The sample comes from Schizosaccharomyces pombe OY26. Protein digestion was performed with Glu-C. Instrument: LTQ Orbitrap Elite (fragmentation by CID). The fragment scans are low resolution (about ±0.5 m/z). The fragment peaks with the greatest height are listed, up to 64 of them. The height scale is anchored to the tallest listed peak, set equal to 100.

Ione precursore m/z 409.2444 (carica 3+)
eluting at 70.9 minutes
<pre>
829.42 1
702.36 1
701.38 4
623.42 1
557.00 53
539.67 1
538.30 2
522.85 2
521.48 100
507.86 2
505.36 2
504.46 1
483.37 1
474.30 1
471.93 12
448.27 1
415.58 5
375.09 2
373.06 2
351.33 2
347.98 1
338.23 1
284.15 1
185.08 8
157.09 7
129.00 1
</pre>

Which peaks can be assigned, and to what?
- 538.30: y4
- 701.38: y5 +Y
- 351.33: y5++
- 829.42: y6 +K
- 415.58: y6++
- 471.93: y7++ +L
- 521.48: y8++ +V
- 557.00: y9++ +A
- 185.08: b2 +LA
- 157.09: a2
- 702.36: y5 isotope

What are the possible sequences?
LAVLKYYKVE
Confidence in the match: 0.99

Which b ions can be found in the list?
b2.

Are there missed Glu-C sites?
There are none.

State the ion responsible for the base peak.
m/z 521.48 represents y8++, namely the last 8 residues (VLKYYKVE), charge 2+.

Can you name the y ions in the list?
y4, y5, y6, y7, y8 and y9.